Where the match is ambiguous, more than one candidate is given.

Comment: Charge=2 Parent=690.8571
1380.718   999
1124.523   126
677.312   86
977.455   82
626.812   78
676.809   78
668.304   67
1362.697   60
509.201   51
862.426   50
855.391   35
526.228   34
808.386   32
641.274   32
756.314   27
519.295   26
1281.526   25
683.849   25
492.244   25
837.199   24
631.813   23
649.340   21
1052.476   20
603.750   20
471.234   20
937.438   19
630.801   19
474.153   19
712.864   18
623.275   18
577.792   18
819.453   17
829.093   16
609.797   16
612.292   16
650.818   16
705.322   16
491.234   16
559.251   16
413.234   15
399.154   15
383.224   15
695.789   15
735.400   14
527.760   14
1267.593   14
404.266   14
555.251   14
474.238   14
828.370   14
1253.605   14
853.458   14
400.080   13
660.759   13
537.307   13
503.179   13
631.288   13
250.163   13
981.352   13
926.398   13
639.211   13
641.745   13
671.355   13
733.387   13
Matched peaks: 492.244 [y4], 733.387 [y7 +AVA], 862.426 [y8 +E], 977.455 [y9 +D], 1124.523 [y10 +F], 626.812 [y11^2 +K], 404.266 [b3 +KKF], 519.295 [b4 +D], 1380.718 [parent]
Interpretation: KKFDEAVAETSR
Estimated confidence: 0.99
Modifications: none; Precursor mass error: -3.5 ppm; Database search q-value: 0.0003; From protein: L-lactate dehydrogenase (P84793); Species: Plasmodium berghei; Order taken from the database: A6-A8, E9-R12

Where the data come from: The digestion used trypsin.